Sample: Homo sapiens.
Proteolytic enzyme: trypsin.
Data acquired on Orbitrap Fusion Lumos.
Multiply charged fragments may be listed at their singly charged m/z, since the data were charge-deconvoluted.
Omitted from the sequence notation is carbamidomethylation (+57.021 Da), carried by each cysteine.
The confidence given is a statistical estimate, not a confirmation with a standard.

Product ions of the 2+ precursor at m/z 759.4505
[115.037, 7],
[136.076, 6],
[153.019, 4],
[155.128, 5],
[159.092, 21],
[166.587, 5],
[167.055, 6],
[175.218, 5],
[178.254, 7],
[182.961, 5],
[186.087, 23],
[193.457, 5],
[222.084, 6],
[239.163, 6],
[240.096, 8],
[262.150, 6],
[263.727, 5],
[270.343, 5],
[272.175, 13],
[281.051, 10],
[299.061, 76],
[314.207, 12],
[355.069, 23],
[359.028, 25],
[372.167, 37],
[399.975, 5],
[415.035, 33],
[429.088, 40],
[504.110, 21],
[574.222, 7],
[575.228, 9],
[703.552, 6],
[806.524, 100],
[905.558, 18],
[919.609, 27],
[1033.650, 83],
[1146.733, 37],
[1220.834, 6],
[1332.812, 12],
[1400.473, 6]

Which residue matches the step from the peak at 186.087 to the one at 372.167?
It works out to 186.080, which fits tryptophan (W) (residue mass 186.079).

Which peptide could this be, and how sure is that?
GQWINLPVLQLTK[Label:13C(6)15N(2)]
Estimated confidence: 0.99

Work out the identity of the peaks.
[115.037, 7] ?,
[136.076, 6] ?,
[153.019, 4] ?,
[155.128, 5] y1,
[159.092, 21] Imm-W,
[166.587, 5] ?,
[167.055, 6] ?,
[175.218, 5] ?,
[178.254, 7] ?,
[182.961, 5] ?,
[186.087, 23] b2,
[193.457, 5] ?,
[222.084, 6] ?,
[239.163, 6] ?,
[240.096, 8] ?,
[262.150, 6] ?,
[263.727, 5] ?,
[270.343, 5] ?,
[272.175, 13] ?,
[281.051, 10] ?,
[299.061, 76] ?,
[314.207, 12] ?,
[355.069, 23] ?,
[359.028, 25] ?,
[372.167, 37] b3,
[399.975, 5] ?,
[415.035, 33] ?,
[429.088, 40] ?,
[504.110, 21] ?,
[574.222, 7] ?,
[575.228, 9] ?,
[703.552, 6] ?,
[806.524, 100] y7,
[905.558, 18] ?,
[919.609, 27] y8,
[1033.650, 83] y9,
[1146.733, 37] y10,
[1220.834, 6] ?,
[1332.812, 12] y11,
[1400.473, 6] ?

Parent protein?
Aladin (AAAS, Q9NRG9), residues 40 to 52.

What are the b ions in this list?
b2 and b3.

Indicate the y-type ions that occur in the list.
y1, y7, y8, y9, y10 and y11.